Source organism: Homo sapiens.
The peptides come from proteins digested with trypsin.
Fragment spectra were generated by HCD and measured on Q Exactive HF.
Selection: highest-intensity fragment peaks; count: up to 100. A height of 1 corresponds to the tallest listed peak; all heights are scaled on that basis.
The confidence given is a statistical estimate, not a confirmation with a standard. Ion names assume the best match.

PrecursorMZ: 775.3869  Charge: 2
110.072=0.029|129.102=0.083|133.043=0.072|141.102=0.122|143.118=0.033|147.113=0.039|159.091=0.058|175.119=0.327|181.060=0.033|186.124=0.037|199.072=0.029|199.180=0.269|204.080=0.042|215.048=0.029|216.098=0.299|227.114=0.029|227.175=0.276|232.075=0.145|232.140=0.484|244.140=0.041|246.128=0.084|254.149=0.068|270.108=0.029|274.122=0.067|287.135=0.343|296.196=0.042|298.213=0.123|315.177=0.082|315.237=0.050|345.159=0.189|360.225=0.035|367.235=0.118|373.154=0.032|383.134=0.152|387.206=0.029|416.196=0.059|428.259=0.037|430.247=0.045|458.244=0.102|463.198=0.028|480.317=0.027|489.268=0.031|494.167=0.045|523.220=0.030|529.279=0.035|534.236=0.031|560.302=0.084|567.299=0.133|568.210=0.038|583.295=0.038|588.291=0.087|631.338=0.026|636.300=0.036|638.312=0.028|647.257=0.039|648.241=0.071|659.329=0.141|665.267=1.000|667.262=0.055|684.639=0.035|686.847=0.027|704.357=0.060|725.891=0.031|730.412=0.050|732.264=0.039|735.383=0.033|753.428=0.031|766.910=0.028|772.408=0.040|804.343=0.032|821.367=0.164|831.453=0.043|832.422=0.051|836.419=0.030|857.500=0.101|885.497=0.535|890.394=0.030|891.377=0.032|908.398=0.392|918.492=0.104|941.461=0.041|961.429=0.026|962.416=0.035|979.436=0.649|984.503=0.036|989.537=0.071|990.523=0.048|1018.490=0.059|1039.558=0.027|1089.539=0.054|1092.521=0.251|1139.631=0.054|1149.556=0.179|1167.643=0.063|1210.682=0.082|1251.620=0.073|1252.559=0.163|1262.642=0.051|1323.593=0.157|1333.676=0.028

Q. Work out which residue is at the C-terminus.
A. Arginine [R].

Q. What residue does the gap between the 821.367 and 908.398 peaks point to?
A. The spacing comes out at 87.031. That corresponds to serine (S), residue mass 87.032.

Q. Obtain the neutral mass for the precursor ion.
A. Take the m/z, subtract 1.00728, multiply what remains by 2, and you get 1548.759 Da.

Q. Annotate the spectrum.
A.
imm C(cam)	133.043
y1	175.119
a2	199.180
int. AC[Carbamidomethyl]-28	204.080
b2	227.175
int. AC[Carbamidomethyl]	232.075
y2	232.140
int. SR	244.140
int. C[Carbamidomethyl]I-28	246.128
int. C[Carbamidomethyl]I	274.122
b3	298.213
int. ASR	315.177
int. LAC[Carbamidomethyl]	345.159
y3	383.134
int. AC[Carbamidomethyl]IA	416.196
int. IASR	428.259
a4	430.247
b4	458.244
y4-17	494.167
y5	568.210
y6-17	648.241
y6	665.267
y7-17	804.343
y7	821.367
a8	857.500
b8	885.497
y8-18	890.394
y8-17	891.377
y8	908.398
y9-18	961.429
y9-17	962.416
y9	979.436
y10	1092.521
y11	1252.559
y12	1323.593

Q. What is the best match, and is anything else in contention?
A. LLAC[Carbamidomethyl]IASRPGQC[Trioxidation]GR (0.90)